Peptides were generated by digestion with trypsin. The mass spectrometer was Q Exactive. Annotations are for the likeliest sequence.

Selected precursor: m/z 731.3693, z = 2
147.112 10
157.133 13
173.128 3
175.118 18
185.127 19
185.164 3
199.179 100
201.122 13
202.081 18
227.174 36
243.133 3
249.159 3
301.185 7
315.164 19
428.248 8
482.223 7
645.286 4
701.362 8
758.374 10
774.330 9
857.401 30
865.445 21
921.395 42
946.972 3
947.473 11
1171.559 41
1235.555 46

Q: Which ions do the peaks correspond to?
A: 147.112 y1 +K; 482.223 y4 +TSM(ox); 645.286 y5 +Y; 774.330 y6 +E; 921.395 y7 +F; 1235.555 y10 +SNI; 227.174 b2 +II; 428.248 b4 +SN; 857.401 y7-CH4SO; 1171.559 y10-CH4SO; 199.179 a2; 173.128 internal IS-CO; 201.122 internal IS; 202.081 internal SN; 315.164 internal ISN

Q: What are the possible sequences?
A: IISNIFEYTSM(ox)K
Reliability: very high, 99%

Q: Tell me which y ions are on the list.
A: y1, y4, y5, y6, y7 and y10.

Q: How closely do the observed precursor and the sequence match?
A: That is an error of +1.3 ppm, since the calculated m/z is 731.3683.

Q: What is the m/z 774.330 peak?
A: m/z 774.330 is labelled y6, which refers to the last 6 residues (EYTSMK), charge 1+.